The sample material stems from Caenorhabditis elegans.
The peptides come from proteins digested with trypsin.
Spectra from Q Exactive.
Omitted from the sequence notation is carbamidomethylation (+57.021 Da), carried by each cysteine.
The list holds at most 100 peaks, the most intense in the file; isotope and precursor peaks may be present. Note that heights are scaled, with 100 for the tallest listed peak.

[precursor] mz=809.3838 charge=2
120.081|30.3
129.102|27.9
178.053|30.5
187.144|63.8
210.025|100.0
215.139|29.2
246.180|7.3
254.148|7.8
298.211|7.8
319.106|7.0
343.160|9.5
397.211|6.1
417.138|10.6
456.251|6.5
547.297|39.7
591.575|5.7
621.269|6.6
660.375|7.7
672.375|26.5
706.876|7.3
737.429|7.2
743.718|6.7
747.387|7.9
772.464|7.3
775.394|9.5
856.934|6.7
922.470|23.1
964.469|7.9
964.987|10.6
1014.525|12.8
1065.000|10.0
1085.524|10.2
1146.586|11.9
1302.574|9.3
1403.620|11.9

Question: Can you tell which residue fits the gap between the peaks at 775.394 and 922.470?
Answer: It works out to 147.076, which fits phenylalanine (F) (residue mass 147.068).

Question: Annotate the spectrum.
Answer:
m/z 246.180: y2
m/z 660.375: y5
m/z 775.394: y6
m/z 922.470: y7
m/z 1085.524: y8
m/z 1302.574: y10
m/z 1403.620: y11
m/z 215.139: b2
m/z 129.102: y1-H2O
m/z 187.144: a2
m/z 319.106: TGC internal
m/z 417.138: DWD internal
m/z 120.081: Imm-F

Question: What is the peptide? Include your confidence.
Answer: TLTGCYFDWDIVK
Conf.: high, 99%
Also possible: nothing close